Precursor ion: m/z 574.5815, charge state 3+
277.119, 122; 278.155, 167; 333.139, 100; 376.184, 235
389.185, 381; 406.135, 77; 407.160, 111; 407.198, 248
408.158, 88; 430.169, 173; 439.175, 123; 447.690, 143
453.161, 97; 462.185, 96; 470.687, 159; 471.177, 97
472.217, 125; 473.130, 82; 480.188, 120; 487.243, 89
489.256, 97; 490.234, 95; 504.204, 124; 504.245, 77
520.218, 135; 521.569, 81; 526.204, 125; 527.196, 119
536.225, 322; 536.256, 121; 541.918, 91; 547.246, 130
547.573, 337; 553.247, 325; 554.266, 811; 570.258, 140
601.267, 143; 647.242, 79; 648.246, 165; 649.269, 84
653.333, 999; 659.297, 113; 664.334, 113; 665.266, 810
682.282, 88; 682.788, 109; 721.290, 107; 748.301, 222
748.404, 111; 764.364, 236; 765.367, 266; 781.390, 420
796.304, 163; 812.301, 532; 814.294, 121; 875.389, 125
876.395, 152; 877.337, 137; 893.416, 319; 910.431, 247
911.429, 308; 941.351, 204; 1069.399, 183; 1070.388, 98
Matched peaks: 278.155: y2 +MK | 407.198: y3 +E | 554.266: y4 +F | 653.333: y5 +V | 781.390: y6 +Q | 910.431: y7 +E | 536.225: b4 | 665.266: b5 +E | 333.139: b5^2 | 812.301: b6 +M(+15.99) | 941.351: b7 +E | 471.177: b7^2 | 1069.399: b8 +Q | 389.185: y3-H2O | 536.256: y4-H2O | 764.364: y6-NH3 | 893.416: y7-NH3 | 601.267: b5-CH4SO | 648.246: b5-NH3 | 748.301: b6-CH4SO | 526.204: b8-H2O^2 | 649.269: b10-H2O^2 | 553.247: precursor-CH4SO^3 | 277.119: internal-FE | 408.158: internal-FEM | 504.245: internal-EQVF
Candidates:
  KM(+15.99)EMEM(+15.99)EQVFEMK, possible
  KMEM(+15.99)EM(+15.99)EQVFEMK, possible
Protein match: Septin-7 (SEPTIN7, Q16181)
Protein positions: 352-364
Observed mass: 1720.723 Da

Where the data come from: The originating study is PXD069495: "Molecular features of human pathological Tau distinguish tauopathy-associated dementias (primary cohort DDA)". Organism(s): Homo sapiens. Experimental condition: material: cerebral cortex; clinical group: chronic traumatic encephalopathy; extract: sarkosyl-insoluble fraction. Protease used: trypsin. Spectra were acquired on timsTOF Pro.